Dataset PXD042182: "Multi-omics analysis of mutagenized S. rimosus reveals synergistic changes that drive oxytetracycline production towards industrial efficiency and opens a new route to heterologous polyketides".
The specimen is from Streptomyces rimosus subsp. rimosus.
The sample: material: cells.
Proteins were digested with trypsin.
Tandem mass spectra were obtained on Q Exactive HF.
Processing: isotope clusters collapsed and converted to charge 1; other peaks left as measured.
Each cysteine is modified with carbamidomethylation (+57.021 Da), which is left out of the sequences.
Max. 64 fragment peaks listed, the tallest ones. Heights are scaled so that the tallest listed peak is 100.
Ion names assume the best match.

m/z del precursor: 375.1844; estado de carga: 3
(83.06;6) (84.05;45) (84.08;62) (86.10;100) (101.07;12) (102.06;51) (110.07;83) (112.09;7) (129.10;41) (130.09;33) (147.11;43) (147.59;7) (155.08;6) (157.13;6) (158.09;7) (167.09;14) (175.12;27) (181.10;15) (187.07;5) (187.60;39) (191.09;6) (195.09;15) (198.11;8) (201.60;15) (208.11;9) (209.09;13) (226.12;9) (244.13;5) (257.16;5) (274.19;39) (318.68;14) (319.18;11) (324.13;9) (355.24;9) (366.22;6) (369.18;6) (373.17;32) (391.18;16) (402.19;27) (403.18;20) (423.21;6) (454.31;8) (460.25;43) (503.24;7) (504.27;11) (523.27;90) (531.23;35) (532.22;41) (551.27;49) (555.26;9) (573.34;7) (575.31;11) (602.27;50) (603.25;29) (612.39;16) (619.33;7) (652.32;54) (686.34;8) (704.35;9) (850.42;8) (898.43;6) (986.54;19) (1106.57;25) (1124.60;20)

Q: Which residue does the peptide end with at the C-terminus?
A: That is lysine (K).

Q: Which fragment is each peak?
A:
ion	m/z
y1	147.11
y3	391.18
y4	504.27
y5	575.31
y6	704.35
y8	898.43
b2	226.12
y1-H2O	129.10
y1-NH3	130.09
y2-H2O	244.13
y3-H2O	373.17
y6-H2O	686.34
b2-H2O	208.11
b2-NH3	209.09
b4-H2O	402.19
b4-NH3	403.18
b4-H2O²⁺	201.60
b5-H2O	531.23
b5-NH3	532.22
b6-H2O	602.27
b6-NH3	603.25
a1	101.07
prec-H2O³⁺	369.18
int. PG	155.08
int. GH-CO	167.09
int. GH	195.09
int. GHE	324.13
immonium E-H2O	84.05
immonium K-NH3	84.08
immonium L/I	86.10
immonium E	102.06
immonium H	110.07

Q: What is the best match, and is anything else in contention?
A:
1) QPGHEALEDK: confident, 99%

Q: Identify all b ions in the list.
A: b2.

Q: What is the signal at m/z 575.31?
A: m/z 575.31 = y5; the last 5 residues (ALEDK), charge 1+.

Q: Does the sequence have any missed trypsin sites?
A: There are none.

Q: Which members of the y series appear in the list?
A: y1, y3, y4, y5, y6 and y8.